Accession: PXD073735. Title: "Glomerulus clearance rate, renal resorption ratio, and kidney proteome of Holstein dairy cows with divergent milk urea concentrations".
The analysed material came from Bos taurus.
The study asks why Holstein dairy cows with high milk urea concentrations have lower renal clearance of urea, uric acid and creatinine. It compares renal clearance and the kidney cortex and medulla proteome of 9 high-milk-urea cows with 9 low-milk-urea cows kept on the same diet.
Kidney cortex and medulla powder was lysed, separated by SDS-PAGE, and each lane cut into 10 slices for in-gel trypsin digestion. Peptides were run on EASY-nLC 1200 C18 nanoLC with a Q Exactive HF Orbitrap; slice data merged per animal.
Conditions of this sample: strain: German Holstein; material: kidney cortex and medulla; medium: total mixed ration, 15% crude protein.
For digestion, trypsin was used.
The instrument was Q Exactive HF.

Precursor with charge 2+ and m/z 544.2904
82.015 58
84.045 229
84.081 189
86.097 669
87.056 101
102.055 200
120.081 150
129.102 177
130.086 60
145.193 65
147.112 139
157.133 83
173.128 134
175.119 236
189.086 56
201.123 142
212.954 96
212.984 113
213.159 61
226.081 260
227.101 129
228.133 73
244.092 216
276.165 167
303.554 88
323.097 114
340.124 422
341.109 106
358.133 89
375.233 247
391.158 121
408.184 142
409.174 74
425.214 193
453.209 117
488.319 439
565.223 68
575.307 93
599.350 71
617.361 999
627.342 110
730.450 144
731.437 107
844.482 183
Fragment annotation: 175.119 y1, 276.165 y2, 375.233 y3, 488.319 y4, 617.361 y5, 730.450 y6, 844.482 y7, 244.092 b2, 358.133 b3, 599.350 y5-H2O, 226.081 b2-H2O, 340.124 b3-H2O, 341.109 b3-NH3, 453.209 b4-H2O, 102.055 a1, 173.128 internal VT-CO, 201.123 internal VT, 213.159 internal IV, 228.133 internal NI, 84.045 imm. E-H2O, 86.097 imm. L/I, 87.056 imm. N
Sequences that fit:
1) ENNIEIVTR, probability 99%
Mods: none | Monoisotopic mass: 1086.5669 Da | Mass error: -0.6 ppm | Intensity explained: 69% | Cleavages seen: 7 of 8 | From protein: WASH complex subunit 5 (WASHC5, A0A3Q1MD22) | Location: 86-94 | Organism: Bos taurus | Precursor neutral mass: 1086.566 Da